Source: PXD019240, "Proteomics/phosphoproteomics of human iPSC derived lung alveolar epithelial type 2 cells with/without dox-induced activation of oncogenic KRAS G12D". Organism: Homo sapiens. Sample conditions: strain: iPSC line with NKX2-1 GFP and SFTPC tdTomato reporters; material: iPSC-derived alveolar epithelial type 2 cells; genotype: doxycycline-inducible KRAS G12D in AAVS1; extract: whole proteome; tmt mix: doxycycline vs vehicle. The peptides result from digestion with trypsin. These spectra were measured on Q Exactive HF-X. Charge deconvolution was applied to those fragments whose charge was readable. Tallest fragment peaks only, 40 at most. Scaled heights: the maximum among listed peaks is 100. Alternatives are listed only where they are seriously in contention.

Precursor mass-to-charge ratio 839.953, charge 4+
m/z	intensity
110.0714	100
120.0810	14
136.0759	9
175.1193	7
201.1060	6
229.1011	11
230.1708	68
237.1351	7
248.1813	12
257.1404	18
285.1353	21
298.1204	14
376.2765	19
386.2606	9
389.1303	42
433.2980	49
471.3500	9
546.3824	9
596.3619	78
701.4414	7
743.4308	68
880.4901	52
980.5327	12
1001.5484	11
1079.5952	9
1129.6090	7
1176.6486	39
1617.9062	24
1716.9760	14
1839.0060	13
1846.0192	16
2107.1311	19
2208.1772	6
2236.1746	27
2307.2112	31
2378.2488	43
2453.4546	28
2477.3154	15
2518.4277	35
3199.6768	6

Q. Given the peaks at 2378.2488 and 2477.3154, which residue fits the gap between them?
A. Subtraction gives 99.0666, which matches the residue mass of valine (V) (99.0684).

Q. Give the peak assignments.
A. 376.2765 (y1 +K[+229.1629]), 433.2980 (y2 +G), 596.3619 (y3 +Y), 743.4308 (y4 +F), 880.4901 (y5 +H), 471.3500 (b2 +LK[+229.1629]), 701.4414 (b4 +TE), 1001.5484 (b7 +GNE), 1129.6090 (b8 +Q), 1617.9062 (b10 +MK[+229.1629]), 1716.9760 (b11 +V), 1846.0192 (b12 +E), 980.5327 (b13^2 +N), 2107.1311 (b14 +F), 2236.1746 (b15 +E), 2307.2112 (b16 +A), 2378.2488 (b17 +A), 2477.3154 (b18 +V), 2208.1772 (a15), 237.1351 (internal VH), 257.1404 (internal HF-28), 285.1353 (internal HF), 110.0714 (immonium H), 120.0810 (immonium F), 136.0759 (immonium Y), 230.1708 (tag ion)

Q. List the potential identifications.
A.
* LK[+229.1629]TEGNEQMK[+229.1629]VENFEAAVHFYGK[+229.1629] 99%

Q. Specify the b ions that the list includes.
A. b2, b4, b7, b8, b10, b11, b12, b13, b14, b15, b16, b17 and b18.